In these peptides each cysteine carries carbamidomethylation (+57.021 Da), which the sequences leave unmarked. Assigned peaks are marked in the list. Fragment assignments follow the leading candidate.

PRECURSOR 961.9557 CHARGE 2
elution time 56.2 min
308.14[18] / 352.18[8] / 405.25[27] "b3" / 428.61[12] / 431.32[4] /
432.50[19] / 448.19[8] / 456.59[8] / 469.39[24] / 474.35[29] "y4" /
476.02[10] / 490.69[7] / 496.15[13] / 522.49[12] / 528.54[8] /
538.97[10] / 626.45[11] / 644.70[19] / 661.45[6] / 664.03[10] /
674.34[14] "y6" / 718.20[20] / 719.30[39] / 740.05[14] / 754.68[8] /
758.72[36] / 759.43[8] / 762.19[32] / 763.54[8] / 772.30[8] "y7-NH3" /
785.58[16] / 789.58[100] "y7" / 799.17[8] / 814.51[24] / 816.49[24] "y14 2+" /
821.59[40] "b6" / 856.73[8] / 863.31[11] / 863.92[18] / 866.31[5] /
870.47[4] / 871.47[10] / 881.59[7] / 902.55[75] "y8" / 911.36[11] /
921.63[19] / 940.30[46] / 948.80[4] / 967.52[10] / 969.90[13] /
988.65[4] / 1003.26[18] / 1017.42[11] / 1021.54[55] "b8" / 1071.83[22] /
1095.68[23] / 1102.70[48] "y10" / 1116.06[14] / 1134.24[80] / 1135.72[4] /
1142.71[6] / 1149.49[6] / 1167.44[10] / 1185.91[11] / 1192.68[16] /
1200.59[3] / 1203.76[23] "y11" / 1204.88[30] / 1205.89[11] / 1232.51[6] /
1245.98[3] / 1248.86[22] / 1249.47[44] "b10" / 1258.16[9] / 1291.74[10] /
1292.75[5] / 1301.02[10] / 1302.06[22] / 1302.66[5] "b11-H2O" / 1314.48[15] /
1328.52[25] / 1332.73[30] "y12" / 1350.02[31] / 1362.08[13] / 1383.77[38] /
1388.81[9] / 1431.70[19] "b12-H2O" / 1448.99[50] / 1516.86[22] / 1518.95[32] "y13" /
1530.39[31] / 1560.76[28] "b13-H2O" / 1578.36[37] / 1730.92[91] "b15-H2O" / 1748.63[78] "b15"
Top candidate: CMIWETSLLDAEEGIR
How sure: 99%
Elemental formula: C82H131N21O28S2; Theoretical neutral mass: 1921.8914 Da; Explained intensity: 39%; Cleavages seen: 10 of 15; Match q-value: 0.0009; Precursor neutral mass: 1921.897 Da

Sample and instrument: The study examines how salt (NaCl) concentration in the growth medium affects squalene metabolism in the thraustochytrid Thraustochytrium sp. ATCC 26185. Cells grown at 0 and 5 g/L NaCl were harvested at the point of highest specific squalene productivity and compared by fractionated proteomics. Experimental condition: organism: Thraustochytrium sp; strain: ATCC 26185; material: cells; treatment: NaCl 0 g/L. The protease used was trypsin. MS2 fragmentation method: CID. The fragment scans are low resolution (about ±0.5 m/z).